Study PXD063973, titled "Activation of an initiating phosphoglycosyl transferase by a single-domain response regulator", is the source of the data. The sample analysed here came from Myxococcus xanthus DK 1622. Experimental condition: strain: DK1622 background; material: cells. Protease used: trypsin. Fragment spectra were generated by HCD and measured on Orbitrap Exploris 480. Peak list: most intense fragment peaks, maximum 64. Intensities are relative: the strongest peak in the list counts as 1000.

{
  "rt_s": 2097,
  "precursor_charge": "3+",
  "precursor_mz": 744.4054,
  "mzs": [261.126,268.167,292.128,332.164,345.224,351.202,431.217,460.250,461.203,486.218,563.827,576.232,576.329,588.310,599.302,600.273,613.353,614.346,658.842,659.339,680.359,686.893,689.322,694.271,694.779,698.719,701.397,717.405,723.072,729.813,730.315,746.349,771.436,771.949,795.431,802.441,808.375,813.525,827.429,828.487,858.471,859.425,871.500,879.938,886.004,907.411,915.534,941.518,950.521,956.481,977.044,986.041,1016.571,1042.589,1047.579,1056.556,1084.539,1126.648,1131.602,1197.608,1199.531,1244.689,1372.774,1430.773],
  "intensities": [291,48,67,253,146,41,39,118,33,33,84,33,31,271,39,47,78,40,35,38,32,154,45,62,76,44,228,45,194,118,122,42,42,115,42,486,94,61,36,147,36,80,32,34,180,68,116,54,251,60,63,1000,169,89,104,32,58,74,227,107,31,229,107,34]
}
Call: M[Oxidation]IAEDLGIKLDTITLQDLGR, confident, 99%
PTMs: oxidation on M1
Molecular formula: C96H167N25O33S
Calculated monoisotopic mass: 2230.1879 Da
Precursor error: +2.9 ppm
Backbone bonds with an ion: 17 of 19
Protein match: Chaperonin GroEL 2 (groEL2, Q1D2S1)
Position in protein: 299-318
Fragment assignments:
mz,ion
345.224,y3
460.250,y4
588.310,y5
701.397,y6
351.202,y6²⁺
802.441,y7
915.534,y8
1016.571,y9
1131.602,y10
1244.689,y11
1372.774,y12
686.893,y12²⁺
771.949,y14²⁺
828.487,y15²⁺
886.004,y16²⁺
950.521,y17²⁺
986.041,y18²⁺
1042.589,y19²⁺
261.126,b2
332.164,b3
461.203,b4
576.232,b5
689.322,b6
746.349,b7
859.425,b8
658.842,b12²⁺
941.518,y17-H2O²⁺
977.044,y18-H2O²⁺
268.167,b3-CH4SO
795.431,b8-CH4SO
1197.608,b11-H2O
723.072,p-CH4SO³⁺
431.217,int. DTIT
659.339,b12²⁺+i